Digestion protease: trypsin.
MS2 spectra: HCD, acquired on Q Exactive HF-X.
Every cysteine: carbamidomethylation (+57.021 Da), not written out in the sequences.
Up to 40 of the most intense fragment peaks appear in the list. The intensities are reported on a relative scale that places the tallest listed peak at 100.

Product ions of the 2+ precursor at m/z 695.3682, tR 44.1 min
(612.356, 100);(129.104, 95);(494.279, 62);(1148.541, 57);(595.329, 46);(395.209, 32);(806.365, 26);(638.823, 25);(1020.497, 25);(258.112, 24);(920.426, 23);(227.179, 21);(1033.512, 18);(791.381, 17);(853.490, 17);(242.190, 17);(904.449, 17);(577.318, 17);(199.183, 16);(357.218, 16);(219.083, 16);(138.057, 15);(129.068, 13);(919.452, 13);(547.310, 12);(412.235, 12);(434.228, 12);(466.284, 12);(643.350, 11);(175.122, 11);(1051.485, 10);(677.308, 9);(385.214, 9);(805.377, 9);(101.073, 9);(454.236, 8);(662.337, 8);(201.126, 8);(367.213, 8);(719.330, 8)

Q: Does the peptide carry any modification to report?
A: No modifications to list.

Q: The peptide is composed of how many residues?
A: Residues: 11.

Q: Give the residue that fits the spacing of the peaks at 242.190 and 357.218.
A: For a gap of 115.028, the match is aspartate (D), with residue mass 115.027.

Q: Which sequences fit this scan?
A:
- LKDLEEDIMQR (99%)

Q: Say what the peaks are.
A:
  175.122 y1+ +R
  434.228 y3+ +MQ
  547.310 y4+ +I
  662.337 y5+ +D
  791.381 y6+ +E
  920.426 y7+ +E
  1033.512 y8+ +L
  1148.541 y9+ +D
  638.823 y10++ +K
  242.190 b2+ +LK
  357.218 b3+ +D
  101.073 imm. Q

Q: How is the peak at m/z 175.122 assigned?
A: At m/z 175.122 the ion is y1+, which denotes the last residue (R), charge 1+.